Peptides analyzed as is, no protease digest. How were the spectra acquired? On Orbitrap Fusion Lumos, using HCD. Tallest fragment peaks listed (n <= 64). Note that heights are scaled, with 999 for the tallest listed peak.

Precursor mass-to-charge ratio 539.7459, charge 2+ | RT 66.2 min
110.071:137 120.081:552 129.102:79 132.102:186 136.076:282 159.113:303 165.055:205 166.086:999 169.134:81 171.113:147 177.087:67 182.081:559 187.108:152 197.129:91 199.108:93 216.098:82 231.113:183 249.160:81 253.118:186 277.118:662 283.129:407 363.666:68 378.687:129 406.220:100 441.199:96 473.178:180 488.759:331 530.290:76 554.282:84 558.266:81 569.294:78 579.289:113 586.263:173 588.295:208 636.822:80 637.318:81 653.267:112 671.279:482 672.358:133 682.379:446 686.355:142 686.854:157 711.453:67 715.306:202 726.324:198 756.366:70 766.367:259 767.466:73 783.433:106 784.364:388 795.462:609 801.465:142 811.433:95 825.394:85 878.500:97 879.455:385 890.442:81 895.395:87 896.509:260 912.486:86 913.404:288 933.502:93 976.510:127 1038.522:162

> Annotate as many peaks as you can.
y1+ (166.09) | y2-H2O+ (277.12) | imm(F) (120.08) | b6+ (671.28) | b7+ (784.36) | b8+ (913.40) | imm(Y) (136.08) | internal HGDY (473.18) | a2+ (171.11) | imm(H) (110.07) | b6-H2O+ (653.27) | b2+ (199.11) | b8-H2O+ (895.40) | a7+ (756.37)

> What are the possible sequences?
TPHGDYIEF
Posterior probability: 0.95